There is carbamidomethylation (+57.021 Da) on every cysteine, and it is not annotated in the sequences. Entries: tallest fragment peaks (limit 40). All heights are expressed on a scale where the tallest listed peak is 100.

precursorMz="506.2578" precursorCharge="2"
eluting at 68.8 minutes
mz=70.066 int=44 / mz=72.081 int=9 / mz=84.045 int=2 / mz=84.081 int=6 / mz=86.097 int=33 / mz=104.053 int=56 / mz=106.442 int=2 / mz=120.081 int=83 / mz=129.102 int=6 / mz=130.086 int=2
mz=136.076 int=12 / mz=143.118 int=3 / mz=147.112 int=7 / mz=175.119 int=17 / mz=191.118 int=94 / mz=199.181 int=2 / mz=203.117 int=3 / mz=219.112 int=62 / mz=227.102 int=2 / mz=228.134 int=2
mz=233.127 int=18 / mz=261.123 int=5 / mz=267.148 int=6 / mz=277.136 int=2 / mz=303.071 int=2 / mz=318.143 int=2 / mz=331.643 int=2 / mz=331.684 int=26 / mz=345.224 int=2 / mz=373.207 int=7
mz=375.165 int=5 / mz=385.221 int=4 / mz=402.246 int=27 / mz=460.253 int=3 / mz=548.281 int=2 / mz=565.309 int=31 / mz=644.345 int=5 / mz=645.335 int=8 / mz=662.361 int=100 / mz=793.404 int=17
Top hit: AFMPYGGIR
Confidence in the match: almost certain
Competing matches: -
Calculated monoisotopic mass: 1010.5008 Da
Precursor neutral mass: 1010.501 Da
Stretches of unproven order: A1-F2, G7-I8
What each peak is:
mz=70.066 int=44 = imm. P / mz=72.081 int=9 = ? / mz=84.045 int=2 = ? / mz=84.081 int=6 = ? / mz=86.097 int=33 = imm. L/I / mz=104.053 int=56 = imm. M / mz=106.442 int=2 = ? / mz=120.081 int=83 = imm. F / mz=129.102 int=6 = ? / mz=130.086 int=2 = ?
mz=136.076 int=12 = imm. Y / mz=143.118 int=3 = ? / mz=147.112 int=7 = ? / mz=175.119 int=17 = y1 / mz=191.118 int=94 = a2 / mz=199.181 int=2 = ? / mz=203.117 int=3 = ? / mz=219.112 int=62 = b2 / mz=227.102 int=2 = ? / mz=228.134 int=2 = int GGI
mz=233.127 int=18 = int PY-CO / mz=261.123 int=5 = int PY / mz=267.148 int=6 = ? / mz=277.136 int=2 = ? / mz=303.071 int=2 = ? / mz=318.143 int=2 = int PYG / mz=331.643 int=2 = ? / mz=331.684 int=26 = y6 2+ / mz=345.224 int=2 = y3 / mz=373.207 int=7 = ?
mz=375.165 int=5 = int PYGG / mz=385.221 int=4 = y4-NH3 / mz=402.246 int=27 = y4 / mz=460.253 int=3 = ? / mz=548.281 int=2 = y5-NH3 / mz=565.309 int=31 = y5 / mz=644.345 int=5 = ? / mz=645.335 int=8 = y6-NH3 / mz=662.361 int=100 = y6 / mz=793.404 int=17 = y7

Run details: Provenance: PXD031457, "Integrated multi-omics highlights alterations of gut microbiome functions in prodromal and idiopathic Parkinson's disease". Sample details: organism: human gut metagenome; material: feces. Enzyme used for proteolysis: trypsin. Acquisition instrument: Q Exactive HF.